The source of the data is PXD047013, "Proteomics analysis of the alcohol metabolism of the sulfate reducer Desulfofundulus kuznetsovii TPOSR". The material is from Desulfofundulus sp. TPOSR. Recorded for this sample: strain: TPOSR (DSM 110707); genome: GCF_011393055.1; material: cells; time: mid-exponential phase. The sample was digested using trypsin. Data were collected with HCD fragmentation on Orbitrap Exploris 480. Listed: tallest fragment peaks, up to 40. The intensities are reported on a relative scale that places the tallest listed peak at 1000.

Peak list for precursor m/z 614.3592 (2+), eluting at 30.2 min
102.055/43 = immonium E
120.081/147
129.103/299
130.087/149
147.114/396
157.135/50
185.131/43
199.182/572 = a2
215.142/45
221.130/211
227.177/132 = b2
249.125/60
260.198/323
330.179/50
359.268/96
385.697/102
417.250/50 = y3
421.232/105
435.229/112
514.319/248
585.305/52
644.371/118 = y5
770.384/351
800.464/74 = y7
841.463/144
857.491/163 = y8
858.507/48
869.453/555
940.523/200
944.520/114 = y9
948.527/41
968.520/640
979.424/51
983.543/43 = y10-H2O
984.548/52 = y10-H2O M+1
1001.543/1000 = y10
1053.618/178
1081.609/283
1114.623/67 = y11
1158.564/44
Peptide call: LIGSGGVNLREL [0.99]
Modifications: none
Elemental formula: C53H94N16O17
Monoisotopic mass: 1226.6983 Da
Error: +4.5 ppm
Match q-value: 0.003
Source protein: Ribonuclease G (SAMN02745219_01481, A0A1M6FIM5)
Location: 449-460
Measured neutral mass: 1226.704 Da
Residues the ladder does not order: G6-V7, N8-L9, R10-L12